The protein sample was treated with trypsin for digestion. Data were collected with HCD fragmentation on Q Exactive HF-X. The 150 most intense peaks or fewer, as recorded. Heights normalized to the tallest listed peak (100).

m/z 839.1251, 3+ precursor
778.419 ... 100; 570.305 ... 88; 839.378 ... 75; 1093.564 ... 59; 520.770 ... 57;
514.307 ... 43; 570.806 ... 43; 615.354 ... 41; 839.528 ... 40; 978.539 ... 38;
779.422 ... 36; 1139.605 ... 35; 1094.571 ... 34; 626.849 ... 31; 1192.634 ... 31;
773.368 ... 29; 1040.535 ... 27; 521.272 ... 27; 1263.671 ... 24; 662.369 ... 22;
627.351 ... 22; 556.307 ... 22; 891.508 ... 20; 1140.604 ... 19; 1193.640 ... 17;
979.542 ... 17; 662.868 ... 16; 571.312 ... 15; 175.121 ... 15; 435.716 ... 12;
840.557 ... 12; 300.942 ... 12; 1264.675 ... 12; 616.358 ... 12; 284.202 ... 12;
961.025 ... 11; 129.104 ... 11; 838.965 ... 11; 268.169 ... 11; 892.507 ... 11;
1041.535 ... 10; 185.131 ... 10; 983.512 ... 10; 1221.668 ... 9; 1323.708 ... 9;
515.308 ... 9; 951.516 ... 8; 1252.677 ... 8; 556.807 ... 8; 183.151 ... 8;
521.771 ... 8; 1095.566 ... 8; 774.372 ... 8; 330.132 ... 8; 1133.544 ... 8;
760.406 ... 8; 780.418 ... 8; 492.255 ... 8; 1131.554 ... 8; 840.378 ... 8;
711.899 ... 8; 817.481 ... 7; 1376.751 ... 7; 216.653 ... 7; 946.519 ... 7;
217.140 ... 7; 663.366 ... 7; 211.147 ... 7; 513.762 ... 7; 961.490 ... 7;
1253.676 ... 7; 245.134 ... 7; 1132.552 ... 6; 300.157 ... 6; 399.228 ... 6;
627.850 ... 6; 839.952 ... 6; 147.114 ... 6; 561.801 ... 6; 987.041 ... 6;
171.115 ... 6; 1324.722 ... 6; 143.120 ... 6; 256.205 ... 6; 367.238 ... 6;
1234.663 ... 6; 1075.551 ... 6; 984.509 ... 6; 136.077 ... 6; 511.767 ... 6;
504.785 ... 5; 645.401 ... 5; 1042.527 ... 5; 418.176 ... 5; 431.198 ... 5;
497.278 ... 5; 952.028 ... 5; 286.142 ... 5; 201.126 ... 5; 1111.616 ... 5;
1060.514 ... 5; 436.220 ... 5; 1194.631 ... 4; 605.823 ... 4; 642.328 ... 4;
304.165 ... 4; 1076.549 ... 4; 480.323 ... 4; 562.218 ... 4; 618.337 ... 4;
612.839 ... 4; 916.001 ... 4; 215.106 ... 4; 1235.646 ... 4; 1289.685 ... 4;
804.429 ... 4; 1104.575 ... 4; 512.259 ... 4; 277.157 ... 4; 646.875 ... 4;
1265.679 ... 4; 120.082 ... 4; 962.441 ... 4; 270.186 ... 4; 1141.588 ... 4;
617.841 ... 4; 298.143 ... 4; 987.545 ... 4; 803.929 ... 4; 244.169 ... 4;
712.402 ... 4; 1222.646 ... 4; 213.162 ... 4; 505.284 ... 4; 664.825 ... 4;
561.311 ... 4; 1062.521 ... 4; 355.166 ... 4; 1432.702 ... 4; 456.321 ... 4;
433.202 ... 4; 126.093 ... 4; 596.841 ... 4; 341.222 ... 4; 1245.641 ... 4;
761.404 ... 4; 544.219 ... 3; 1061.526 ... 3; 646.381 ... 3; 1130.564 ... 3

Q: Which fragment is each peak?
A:
175.121	y1
304.165	y2
514.307	y4
615.354	y5
778.419	y6
891.508	y7
978.539	y8
1093.564	y9
1192.634	y10
1263.671	y11
1376.751	y12
642.328	b5
773.368	b6
435.716	b7++
983.512	b8
492.255	b8++
1040.535	b9
520.770	b9++
1139.605	b10
570.305	b10++
1252.677	b11
626.849	b11++
1323.708	b12
662.369	b12++
711.899	b13++
497.278	y4-NH3
760.406	y6-H2O
1075.551	y9-H2O
511.767	b9-H2O++
512.259	b9-NH3++
1234.663	b11-H2O
1235.646	b11-NH3
617.841	b11-H2O++
618.337	b11-NH3++
803.929	b15-H2O++
804.429	b15-NH3++
143.120	IG-CO internal
171.115	IG internal
183.151	PI-CO internal
185.131	LA internal
201.126	SI internal
211.147	PI internal
213.162	VL internal
215.106	VD internal
268.169	PIG internal
270.186	IGV internal
277.157	IY internal
284.202	VLA internal
286.142	AVD internal
341.222	GVLA internal
367.238	PIGV internal
399.228	LAVD internal
480.323	PIGVL internal
136.077	immonium Y
436.220	b7++ M+1
515.308	y4 M+1
521.272	b9++ M+1
521.771	b9++ M+2
570.806	b10++ M+1
571.312	b10++ M+2
616.358	y5 M+1
627.351	b11++ M+1
627.850	b11++ M+2
662.868	b12++ M+1
663.366	b12++ M+2
712.402	b13++ M+1
761.404	y6-H2O M+1
774.372	b6 M+1
779.422	y6 M+1
780.418	y6 M+2
892.507	y7 M+1
979.542	y8 M+1
984.509	b8 M+1
1041.535	b9 M+1
1076.549	y9-H2O M+1
1094.571	y9 M+1
1095.566	y9 M+2
1140.604	b10 M+1
1193.640	y10 M+1
1253.676	b11 M+1
1264.675	y11 M+1
1265.679	y11 M+2
1324.722	b12 M+1

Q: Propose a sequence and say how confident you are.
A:
- QLRDEMPIGVLAVDSIYTPIER (almost certain)

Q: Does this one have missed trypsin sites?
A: Yes: after R3 (1 in all).

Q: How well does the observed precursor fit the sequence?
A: Theoretical m/z = 839.1123, thus error = +15.2 ppm.

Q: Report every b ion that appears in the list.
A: b5, b6, b7, b8, b9, b10, b11, b12 and b13.